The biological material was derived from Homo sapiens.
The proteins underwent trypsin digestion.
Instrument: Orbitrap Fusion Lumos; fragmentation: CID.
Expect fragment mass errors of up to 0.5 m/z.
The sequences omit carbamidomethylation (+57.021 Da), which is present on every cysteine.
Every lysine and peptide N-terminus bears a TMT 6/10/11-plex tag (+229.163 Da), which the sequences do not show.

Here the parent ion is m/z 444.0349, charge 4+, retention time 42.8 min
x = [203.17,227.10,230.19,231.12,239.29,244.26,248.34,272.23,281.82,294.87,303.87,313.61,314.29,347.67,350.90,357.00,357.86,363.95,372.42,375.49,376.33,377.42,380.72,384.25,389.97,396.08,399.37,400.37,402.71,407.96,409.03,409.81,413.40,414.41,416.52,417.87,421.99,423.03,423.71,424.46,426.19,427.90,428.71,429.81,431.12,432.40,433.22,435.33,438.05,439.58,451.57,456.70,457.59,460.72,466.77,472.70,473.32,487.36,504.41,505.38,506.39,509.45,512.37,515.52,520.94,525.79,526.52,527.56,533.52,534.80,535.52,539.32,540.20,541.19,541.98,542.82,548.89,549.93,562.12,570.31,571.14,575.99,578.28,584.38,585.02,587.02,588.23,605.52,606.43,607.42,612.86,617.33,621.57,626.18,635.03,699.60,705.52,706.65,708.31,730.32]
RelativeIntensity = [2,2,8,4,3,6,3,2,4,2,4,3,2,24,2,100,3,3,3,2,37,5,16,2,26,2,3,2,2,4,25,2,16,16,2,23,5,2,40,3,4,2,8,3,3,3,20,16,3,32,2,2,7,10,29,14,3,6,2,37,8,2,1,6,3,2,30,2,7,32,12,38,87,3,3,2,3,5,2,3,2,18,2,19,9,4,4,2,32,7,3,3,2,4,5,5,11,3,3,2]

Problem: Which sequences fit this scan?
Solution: RKVPEVTEK (99%)

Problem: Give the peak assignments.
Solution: 357.00 b5³⁺, 423.71 b7³⁺, 376.33 y1, 505.38 y2, 534.80 b5²⁺, 439.58 parent-H2O⁴⁺, 606.43 y3, 409.03 y5-H2O²⁺, 417.87 y5²⁺, 584.38 b6²⁺, 705.52 y4, 506.39 y2 isotope, 607.42 y3 isotope, 377.42 y1 isotope, 706.65 y4 isotope